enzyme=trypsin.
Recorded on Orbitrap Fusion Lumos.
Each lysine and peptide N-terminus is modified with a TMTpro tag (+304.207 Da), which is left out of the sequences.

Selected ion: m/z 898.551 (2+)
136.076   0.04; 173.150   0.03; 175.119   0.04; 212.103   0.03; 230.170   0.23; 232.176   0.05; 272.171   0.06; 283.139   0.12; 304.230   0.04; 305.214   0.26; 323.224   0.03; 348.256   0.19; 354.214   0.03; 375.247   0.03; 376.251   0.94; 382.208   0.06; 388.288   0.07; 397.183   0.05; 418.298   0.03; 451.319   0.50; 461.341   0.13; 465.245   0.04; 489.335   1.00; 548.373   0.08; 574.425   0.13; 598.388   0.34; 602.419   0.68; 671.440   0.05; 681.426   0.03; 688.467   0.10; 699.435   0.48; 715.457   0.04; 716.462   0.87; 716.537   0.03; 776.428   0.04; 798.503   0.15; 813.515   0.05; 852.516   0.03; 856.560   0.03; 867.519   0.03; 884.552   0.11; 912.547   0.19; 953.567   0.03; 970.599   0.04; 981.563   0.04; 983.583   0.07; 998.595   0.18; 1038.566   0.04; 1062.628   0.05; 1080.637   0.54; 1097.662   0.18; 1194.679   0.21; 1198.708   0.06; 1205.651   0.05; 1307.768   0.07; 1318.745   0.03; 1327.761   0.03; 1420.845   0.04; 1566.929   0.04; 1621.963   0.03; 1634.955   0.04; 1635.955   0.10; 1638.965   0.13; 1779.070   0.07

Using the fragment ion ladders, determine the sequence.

Precursor m/z = 898.551, charge = 2+, neutral mass = 1795.087 Da.

y series, read from the C-terminus, beginning at water plus a proton (19.018):
y1 451.319: +432.301 = K(+304.21)
y2 598.388: +147.069 = F
y3 699.435: +101.047 = T
y4 798.503: +99.068 = V
y5 912.547: +114.044 = N
y6 983.583: +71.036 = A
y7 1080.637: +97.054 = P
y8 1194.679: +114.042 = N
y9 1307.768: +113.089 = L/I
y10 1420.845: +113.077 = L/I
Interval from the last y ion to the full peptide (MH+): 375.25 = A with the terminal +304.21

b-ion series, N-terminus onward, starting at 1.007 (a proton):
b1 376.251: +375.244 = A with the terminal +304.21
b2 489.335: +113.084 = L/I
b3 602.419: +113.084 = L/I
b4 716.462: +114.043 = N
b5 813.515: +97.053 = P
b6 884.552: +71.037 = A
b7 998.595: +114.043 = N
b8 1097.662: +99.067 = V
b9 1198.708: +101.046 = T
The whole peptide (MH+ - H2O) lies 579.38 above the last b ion, matching a gap that could be F + K(+304.21)

The peptide matched here is ALINPANVTFK; its mass is calculated as 1795.085 Da. Note that the steps do not separate L from I.

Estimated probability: 0.99
Peak assignments:
int. NP: 212.103
int. NPA: 283.139
intact tag: 305.214
a1: 348.256
b1: 376.251
int. PANV: 382.208
int. NPAN: 397.183
y1: 451.319
a2: 461.341
b2: 489.335
a3: 574.425
y2: 598.388
b3: 602.419
y3-H2O: 681.426
a4: 688.467
y3: 699.435
b4: 716.462
y4: 798.503
b5: 813.515
a6: 856.560
b6-NH3: 867.519
b6: 884.552
y5: 912.547
a7: 970.599
b7-NH3: 981.563
y6: 983.583
b7: 998.595
y7-H2O: 1062.628
y7: 1080.637
b8: 1097.662
y8: 1194.679
b9: 1198.708
y9: 1307.768
b10-H2O: 1327.761
y10: 1420.845